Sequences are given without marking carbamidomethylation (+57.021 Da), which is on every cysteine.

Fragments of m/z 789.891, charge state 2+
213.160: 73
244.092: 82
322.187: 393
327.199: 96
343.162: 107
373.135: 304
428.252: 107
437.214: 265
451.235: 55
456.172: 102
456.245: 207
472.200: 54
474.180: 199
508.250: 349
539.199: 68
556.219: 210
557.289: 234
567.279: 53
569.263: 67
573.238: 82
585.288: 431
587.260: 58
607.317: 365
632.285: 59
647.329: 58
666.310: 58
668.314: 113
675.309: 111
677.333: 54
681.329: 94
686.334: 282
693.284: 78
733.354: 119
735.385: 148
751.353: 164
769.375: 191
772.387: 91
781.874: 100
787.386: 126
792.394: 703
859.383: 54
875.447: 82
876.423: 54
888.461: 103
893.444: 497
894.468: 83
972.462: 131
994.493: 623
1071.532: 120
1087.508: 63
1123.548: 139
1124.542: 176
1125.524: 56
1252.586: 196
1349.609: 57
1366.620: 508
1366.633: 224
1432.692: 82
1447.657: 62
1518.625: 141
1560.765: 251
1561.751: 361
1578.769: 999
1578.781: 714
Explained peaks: 322.187 -> y2 | 437.214 -> y3 | 508.250 -> y4 | 607.317 -> y5 | 735.385 -> y6 | 792.394 -> y7 | 893.444 -> y8 | 994.493 -> y9 | 1123.548 -> y10 | 1252.586 -> y11 | 1366.620 -> y12 | 733.354 -> y13 2+ | 213.160 -> b2 | 327.199 -> b3 | 456.245 -> b4 | 585.288 -> b5 | 686.334 -> b6 | 787.386 -> b7 | 972.462 -> b9 | 1071.532 -> b10 | 875.447 -> y8-H2O | 876.423 -> y8-NH3 | 1349.609 -> y12-NH3 | 675.309 -> y12-NH3 2+ | 567.279 -> b5-H2O | 769.375 -> b7-H2O | 428.252 -> a4 | 557.289 -> a5 | 1578.769 -> parent | 244.092 -> internal NE | 343.162 -> internal VNE | 373.135 -> internal NEE | 472.200 -> internal VNEE | 474.180 -> internal NEET | 1124.542 -> y10 M+1
Possible peptides:
1. IVNEETTGQVADFR (confidence 99%)
Elemental formula: C67H107N19O25 | Intensity explained: 70% | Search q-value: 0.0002 | Observed mass: 1577.767 Da | Order not fixed by the main ion series: F13-R14

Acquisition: The sample was obtained from Caulobacter vibrioides NA1000. Protease used: trypsin. Instrument | timsTOF Pro.